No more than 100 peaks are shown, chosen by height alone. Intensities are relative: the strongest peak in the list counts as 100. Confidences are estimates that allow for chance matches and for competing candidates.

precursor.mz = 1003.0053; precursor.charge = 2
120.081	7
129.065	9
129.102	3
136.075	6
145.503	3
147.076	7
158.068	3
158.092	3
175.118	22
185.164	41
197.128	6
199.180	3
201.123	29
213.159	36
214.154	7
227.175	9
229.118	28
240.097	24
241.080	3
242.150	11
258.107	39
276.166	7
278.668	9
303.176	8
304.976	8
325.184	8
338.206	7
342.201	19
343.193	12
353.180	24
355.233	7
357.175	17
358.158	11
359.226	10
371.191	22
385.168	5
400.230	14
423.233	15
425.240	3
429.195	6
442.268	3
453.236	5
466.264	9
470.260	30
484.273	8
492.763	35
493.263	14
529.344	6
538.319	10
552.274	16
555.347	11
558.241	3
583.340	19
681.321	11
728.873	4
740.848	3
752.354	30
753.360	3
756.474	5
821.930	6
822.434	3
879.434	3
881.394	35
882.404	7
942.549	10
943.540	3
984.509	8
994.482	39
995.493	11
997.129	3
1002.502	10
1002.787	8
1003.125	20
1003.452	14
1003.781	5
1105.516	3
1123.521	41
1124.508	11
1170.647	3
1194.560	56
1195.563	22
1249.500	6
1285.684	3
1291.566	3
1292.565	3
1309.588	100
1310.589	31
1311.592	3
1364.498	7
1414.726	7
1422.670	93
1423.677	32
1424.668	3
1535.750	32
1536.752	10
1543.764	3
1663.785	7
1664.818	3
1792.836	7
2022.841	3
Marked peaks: {"175.118": "y1+", "276.166": "y2+", "423.233": "y3+", "552.274": "y4+", "681.321": "y5+", "752.354": "y6+", "881.394": "y7+", "994.482": "y8+", "1123.521": "y9+", "1194.560": "y10+", "1309.588": "y11+", "1422.670": "y12+", "1535.750": "y13+", "1792.836": "y15+", "213.159": "b2+", "342.201": "b3+", "470.260": "b4+", "583.340": "b5+", "158.092": "y1-NH3+", "1105.516": "y9-H2O+", "1291.566": "y11-H2O+", "453.236": "b4-NH3+", "185.164": "a2+", "442.268": "a4+", "555.347": "a5+", "199.180": "internal LL-CO", "201.123": "internal VE-CO", "214.154": "internal QL-CO", "227.175": "internal LL", "229.118": "internal VE", "240.097": "internal EQ-H2O", "242.150": "internal QL", "258.107": "internal EQ", "353.180": "internal EQL-H2O", "355.233": "internal QLL", "357.175": "internal VEQ", "371.191": "internal EQL", "429.195": "internal LDAE", "484.273": "internal EQLL", "120.081": "imm F", "753.360": "y6+ isotope", "882.404": "y7+ isotope", "995.493": "y8+ isotope", "1195.563": "y10+ isotope", "1292.565": "y11-H2O+ isotope", "1310.589": "y11+ isotope", "1311.592": "y11+ 2nd isotope", "1423.677": "y12+ isotope", "1424.668": "y12+ 2nd isotope", "1536.752": "y13+ isotope"}
Rank 1: LVEQLLDAEIEAEEFTR - 0.99
PTMs: none
Molecular formula: C88H141N21O32
Calculated monoisotopic mass: 2004.0052 Da
Mass error: -4.5 ppm
Intensity explained: 74%
Backbone bonds with an ion: 15 of 16
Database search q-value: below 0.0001
Source protein: Transcription initiation factor TFIID subunit 4B (Taf4b, G5E8Z2)
Protein positions: 288-304
Species: Mus musculus

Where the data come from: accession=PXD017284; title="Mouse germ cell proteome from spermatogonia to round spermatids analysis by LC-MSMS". The sample material stems from Mus musculus. Experimental condition: material: male germ cells; fraction: fraction 1. Digestion: trypsin. Instrument: Q Exactive HF (fragmentation by HCD).